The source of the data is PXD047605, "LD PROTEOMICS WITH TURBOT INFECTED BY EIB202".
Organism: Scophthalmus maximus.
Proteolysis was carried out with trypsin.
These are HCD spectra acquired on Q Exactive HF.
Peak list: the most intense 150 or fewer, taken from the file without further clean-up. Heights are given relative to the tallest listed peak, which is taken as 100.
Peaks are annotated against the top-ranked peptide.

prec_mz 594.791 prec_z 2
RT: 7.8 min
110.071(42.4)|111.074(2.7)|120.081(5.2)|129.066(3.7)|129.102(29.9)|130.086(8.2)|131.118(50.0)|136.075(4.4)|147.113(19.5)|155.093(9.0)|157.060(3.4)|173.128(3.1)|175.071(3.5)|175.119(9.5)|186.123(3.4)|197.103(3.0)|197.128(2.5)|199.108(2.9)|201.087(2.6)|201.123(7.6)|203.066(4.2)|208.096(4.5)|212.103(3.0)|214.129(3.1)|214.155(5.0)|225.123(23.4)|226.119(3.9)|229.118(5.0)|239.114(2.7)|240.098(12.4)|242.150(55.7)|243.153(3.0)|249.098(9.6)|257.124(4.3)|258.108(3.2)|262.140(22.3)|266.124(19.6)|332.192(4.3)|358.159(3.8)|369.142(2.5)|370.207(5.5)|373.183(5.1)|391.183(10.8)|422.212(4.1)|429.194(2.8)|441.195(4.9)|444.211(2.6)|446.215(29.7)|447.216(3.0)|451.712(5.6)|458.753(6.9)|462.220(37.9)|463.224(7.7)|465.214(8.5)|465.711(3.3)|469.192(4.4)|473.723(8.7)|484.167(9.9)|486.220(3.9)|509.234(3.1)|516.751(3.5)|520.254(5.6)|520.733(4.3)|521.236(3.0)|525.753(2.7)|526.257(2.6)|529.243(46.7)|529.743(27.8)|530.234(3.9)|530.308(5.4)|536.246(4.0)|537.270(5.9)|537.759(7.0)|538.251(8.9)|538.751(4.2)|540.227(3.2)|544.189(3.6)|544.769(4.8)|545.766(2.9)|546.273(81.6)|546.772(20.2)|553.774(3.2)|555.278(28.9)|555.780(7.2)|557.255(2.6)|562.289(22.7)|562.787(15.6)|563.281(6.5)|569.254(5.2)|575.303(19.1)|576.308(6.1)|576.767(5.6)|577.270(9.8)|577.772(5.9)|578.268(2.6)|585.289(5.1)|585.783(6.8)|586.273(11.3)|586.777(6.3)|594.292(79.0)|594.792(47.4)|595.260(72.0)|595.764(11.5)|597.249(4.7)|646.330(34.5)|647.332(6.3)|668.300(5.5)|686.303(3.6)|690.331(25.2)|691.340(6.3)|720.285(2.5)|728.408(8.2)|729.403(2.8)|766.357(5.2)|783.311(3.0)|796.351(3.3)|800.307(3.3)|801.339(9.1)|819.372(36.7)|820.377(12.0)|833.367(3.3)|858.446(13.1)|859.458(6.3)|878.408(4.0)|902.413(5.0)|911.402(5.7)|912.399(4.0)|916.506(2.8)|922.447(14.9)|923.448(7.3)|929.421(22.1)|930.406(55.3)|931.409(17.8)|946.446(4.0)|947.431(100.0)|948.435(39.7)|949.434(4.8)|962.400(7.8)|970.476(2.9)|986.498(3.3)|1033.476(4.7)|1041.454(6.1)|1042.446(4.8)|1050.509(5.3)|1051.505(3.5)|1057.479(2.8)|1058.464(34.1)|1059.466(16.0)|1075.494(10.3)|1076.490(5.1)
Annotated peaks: 147.11 is y1, 262.14 is y2, 391.18 is y3, 462.22 is y4, 575.30 is y5, 690.33 is y6, 819.37 is y7, 947.43 is y8, 1075.49 is y9, 538.25 is y9^2, 242.15 is b2, 370.21 is b3, 129.10 is y1-H2O, 130.09 is y1-NH3, 444.21 is y4-H2O, 929.42 is y8-H2O, 930.41 is y8-NH3, 465.21 is y8-H2O^2, 1057.48 is y9-H2O, 1058.46 is y9-NH3, 529.24 is y9-H2O^2, 225.12 is b2-NH3, 597.25 is b5-NH3, 214.16 is a2, 585.78 is parent-H2O^2, 586.27 is parent-NH3^2, 594.79 is parent^2, 201.09 is internal-AE, 201.12 is internal-DI-CO, 229.12 is internal-DI, 240.10 is internal-QE-H2O, 257.12 is internal-QQ, 258.11 is internal-QE, 358.16 is internal-EDI, 486.22 is internal-QEDI, 243.15 is b2 isotope, 463.22 is y4 isotope, 465.71 is y8-H2O^2 isotope, 529.74 is y9-H2O^2 isotope, 538.75 is y9^2 isotope, 576.31 is y5 isotope, 586.78 is parent-NH3^2 isotope, 691.34 is y6 isotope, 820.38 is y7 isotope, 931.41 is y8-NH3 isotope, 948.44 is y8 isotope, 949.43 is y8 2nd isotope, 1059.47 is y9-NH3 isotope, 1076.49 is y9 isotope
Interpretation: IQQEDIAEDK
Confidence: 0.99
Modifications: none; Monoisotopic mass: 1187.5670 Da; Neutral mass: 1187.567 Da; Termini: one end was not made by the enzyme; Order not shown by the fragments: none